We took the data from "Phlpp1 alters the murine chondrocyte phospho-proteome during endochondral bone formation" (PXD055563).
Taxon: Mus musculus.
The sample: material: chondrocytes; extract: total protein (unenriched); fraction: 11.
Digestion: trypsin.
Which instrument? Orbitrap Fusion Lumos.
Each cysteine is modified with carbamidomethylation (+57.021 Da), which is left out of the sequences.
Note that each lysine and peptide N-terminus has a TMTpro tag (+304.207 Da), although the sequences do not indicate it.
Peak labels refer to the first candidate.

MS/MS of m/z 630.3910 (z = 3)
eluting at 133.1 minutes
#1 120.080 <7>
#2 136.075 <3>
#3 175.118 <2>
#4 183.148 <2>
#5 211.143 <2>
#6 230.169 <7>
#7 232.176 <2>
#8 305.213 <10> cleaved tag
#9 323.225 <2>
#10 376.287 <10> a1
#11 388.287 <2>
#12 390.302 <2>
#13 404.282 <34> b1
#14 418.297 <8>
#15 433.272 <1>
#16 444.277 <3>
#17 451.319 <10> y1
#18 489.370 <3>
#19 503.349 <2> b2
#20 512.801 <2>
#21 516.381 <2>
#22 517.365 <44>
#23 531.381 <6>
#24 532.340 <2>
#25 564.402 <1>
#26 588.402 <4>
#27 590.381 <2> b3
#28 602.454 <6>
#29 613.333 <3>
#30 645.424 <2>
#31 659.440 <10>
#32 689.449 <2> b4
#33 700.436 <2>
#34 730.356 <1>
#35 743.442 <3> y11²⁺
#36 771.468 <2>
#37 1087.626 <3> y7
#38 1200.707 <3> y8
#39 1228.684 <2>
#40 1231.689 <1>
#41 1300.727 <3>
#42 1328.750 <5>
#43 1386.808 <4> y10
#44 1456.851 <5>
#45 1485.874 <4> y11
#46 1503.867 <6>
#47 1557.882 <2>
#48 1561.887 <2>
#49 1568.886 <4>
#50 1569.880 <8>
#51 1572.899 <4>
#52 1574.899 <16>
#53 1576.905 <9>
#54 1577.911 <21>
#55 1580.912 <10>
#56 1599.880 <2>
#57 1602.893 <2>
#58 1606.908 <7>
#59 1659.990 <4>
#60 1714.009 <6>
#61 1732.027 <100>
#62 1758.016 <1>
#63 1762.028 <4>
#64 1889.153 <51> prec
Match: VVSVIAELLSTK, carrying a sodium ion in place of a proton (+21.982 Da) at an undetermined site - 0.90